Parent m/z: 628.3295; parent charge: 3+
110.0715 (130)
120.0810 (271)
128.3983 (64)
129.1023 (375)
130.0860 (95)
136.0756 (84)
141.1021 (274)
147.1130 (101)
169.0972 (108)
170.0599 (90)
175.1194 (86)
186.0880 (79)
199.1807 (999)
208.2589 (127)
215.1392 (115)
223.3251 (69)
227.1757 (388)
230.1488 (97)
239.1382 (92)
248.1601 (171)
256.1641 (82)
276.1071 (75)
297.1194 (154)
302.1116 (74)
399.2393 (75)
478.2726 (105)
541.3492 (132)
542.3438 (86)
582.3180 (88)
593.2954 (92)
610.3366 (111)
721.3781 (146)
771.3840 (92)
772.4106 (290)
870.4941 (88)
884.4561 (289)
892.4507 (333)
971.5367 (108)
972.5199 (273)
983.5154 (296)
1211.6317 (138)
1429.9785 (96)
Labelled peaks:
129.1023 → y1-H2O
130.0860 → y1-NH3
136.0756 → immonium Y
147.1130 → y1
186.0880 → int(AN)
199.1807 → a2
227.1757 → b2
230.1488 → y2-H2O
248.1601 → y2
478.2726 → y4
593.2954 → y5
721.3781 → y6
884.4561 → y7
983.5154 → y8
1211.6317 → y10
Sequence: ILEANMDIVYKDMVTK - very high, 99%
PTMs: none; Elemental formula: C83H139N19O26S2; Precursor mass error: +4.6 ppm; Bond coverage: 9 of 15; Taxon: Homo sapiens; Neutral mass: 1881.967 Da; Residues the ladder does not order: E3-M6, D7-I8, M13-V14

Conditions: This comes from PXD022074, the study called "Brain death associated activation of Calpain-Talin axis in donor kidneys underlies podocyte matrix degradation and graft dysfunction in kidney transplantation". Species sampled: Homo sapiens. The sample: run type: fraction series; material: kidney cortex biopsy, pooled; fraction: gel slice 20. The protease used was trypsin. The data come from Q Exactive HF.